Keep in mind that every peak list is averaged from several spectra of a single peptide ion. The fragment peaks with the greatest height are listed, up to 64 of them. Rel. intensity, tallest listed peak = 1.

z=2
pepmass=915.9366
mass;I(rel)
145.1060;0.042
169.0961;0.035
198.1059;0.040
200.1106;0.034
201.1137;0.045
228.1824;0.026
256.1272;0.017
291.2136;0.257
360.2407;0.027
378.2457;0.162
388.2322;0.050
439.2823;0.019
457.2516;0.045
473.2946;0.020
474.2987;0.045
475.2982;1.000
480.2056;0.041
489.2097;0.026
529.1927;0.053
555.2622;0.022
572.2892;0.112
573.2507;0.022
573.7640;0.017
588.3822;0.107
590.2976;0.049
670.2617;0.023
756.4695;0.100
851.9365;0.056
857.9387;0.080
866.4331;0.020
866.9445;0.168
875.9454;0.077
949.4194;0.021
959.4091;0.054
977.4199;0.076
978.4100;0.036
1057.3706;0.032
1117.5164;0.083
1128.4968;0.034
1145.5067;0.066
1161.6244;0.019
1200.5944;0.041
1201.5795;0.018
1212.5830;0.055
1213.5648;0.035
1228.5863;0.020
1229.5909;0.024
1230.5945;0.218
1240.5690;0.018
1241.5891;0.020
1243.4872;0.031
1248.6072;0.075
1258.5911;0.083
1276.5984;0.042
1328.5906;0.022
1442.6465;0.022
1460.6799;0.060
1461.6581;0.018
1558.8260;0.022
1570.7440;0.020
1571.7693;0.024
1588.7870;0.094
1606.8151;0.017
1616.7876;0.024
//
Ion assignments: 145.1060 whole tag, 169.0961 internal PA, 256.1272 internal SPA, 291.2136 y1, 360.2407 a2, 378.2457 y2, 475.2982 y3, 489.2097 b8-H3PO4²⁺, 529.1927 b8-H2O²⁺, 572.2892 b4-H3PO4, 573.2507 b10-H3PO4²⁺, 588.3822 y4, 670.2617 b4, 756.4695 y6, 866.9445 precursor-H3PO4²⁺, 977.4199 b8-H3PO4, 978.4100 b8-H3PO4 13C, 1057.3706 b8-H2O, 1145.5067 b10-H3PO4, 1243.4872 b10, 1258.5911 b11-H3PO4
Leading candidate: (itraq4)-RSS(ph)DTC(cam)GSPALPSK(itraq4) - 70%; or (itraq4)-RS(ph)SDTC(cam)GSPALPSK(itraq4) - 25%
The doubt is over which residue is modified.
Source protein: Amyloid beta A4 precursor protein-binding family B member 1-interacting protein (Apbb1ip, Q8R5A3) | Location: 530-543 | Species: Mus musculus

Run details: Sample: Mus musculus. Fragmentation | HCD.